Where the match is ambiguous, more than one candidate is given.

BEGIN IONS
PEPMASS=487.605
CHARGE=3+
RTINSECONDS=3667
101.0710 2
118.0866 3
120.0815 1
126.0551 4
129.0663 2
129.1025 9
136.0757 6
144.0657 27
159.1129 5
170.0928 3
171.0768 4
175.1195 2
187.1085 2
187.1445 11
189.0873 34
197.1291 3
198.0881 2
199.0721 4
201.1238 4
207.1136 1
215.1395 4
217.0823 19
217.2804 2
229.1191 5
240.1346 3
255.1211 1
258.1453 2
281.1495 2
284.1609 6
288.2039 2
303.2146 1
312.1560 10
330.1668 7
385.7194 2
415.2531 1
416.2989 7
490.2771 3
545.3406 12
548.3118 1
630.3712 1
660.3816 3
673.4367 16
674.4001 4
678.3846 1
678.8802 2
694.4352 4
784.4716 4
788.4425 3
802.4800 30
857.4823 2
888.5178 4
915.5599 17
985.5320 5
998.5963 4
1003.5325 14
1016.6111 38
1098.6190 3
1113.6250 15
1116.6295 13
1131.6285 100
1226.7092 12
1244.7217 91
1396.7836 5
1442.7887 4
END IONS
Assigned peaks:
303.2146 → y2
416.2989 → y3
545.3406 → y4
673.4367 → y5
802.4800 → y6
915.5599 → y7
1016.6111 → y8
1131.6285 → y9
1244.7217 → y10
217.0823 → b2
330.1668 → b3
129.1025 → y1-18
784.4716 → y6-18
998.5963 → y8-18
1113.6250 → y9-18
1226.7092 → y10-18
199.0721 → b2-18
312.1560 → b3-18
189.0873 → a2
187.1445 → int. TI-28
197.1291 → int. TI-18
201.1238 → int. ID-28
215.1395 → int. TI
229.1191 → int. ID
240.1346 → int. EK-18
258.1453 → int. EK
Proposed sequence: DTIDTIEKEIRK
Confidence: firm, 99%
Calculated mass: 1459.7882 Da; Matched intensity: 75%; Bonds covered: 9 of 11; Source protein: Ubiquitin carboxyl-terminal hydrolase 15 (USP15, Q9Y4E8); Observed mass: 1459.793 Da; Order not fixed by the main ion series: D1-T2, R11-K12

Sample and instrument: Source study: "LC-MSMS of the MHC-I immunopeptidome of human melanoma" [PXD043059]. Material from Homo sapiens was analysed. Sample conditions: extract: MHC class I immunoprecipitated peptides. Protease: none. Mass spectrometer: orbitrap.